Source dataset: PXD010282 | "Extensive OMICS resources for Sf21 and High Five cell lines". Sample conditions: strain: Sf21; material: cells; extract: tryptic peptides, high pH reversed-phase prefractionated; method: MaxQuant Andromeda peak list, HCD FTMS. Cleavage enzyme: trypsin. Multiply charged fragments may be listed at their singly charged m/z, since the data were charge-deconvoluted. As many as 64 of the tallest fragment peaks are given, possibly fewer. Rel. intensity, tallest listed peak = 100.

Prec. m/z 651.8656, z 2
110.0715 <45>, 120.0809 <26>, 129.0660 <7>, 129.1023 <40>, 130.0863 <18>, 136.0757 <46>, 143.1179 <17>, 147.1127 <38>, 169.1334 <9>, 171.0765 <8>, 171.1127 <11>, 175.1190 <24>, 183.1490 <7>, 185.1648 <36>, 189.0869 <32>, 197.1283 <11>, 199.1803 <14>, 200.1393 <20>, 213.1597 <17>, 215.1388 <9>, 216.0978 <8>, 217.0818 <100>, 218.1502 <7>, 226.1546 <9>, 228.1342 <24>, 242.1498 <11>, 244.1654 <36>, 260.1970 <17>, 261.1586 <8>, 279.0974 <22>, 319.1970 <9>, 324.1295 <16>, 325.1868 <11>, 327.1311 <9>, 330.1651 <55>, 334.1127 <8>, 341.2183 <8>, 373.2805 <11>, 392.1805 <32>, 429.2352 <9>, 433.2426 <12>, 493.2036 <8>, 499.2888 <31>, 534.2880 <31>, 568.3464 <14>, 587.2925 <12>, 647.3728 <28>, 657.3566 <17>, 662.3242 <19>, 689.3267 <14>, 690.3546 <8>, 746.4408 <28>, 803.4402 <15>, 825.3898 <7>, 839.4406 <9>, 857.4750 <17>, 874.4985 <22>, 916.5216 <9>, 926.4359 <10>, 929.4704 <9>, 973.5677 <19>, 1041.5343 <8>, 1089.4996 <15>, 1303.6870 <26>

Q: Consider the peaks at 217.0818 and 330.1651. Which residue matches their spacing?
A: Gap 113.0833: leucine or isoleucine (L/I), residue mass 113.0841.

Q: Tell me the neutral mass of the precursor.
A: It is 1301.717 Da, since (m/z − 1.00728) × 2 gives that value.

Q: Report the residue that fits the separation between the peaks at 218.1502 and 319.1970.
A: Measured gap 101.0468 versus residue mass 101.0477: a match to threonine (T).

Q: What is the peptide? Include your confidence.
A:
#1 SEIVQVITNTAK | 99%

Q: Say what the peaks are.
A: 147.1127: y1 | 218.1502: y2 | 319.1970: y3 | 433.2426: y4 | 534.2880: y5 | 647.3728: y6 | 746.4408: y7 | 874.4985: y8 | 973.5677: y9 | 217.0818: b2 | 330.1651: b3 | 429.2352: b4 | 129.1023: y1-H2O | 130.0863: y1-NH3 | 200.1393: y2-H2O | 857.4750: y8-NH3 | 189.0869: a2 | 341.2183: int(IVQ)

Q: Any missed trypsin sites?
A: Zero.

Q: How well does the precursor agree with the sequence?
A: Calculated m/z 651.8668 implies an error of -1.9 ppm.

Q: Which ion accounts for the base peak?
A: m/z 217.0818: b2, the first 2 residues (SE), charge 1+.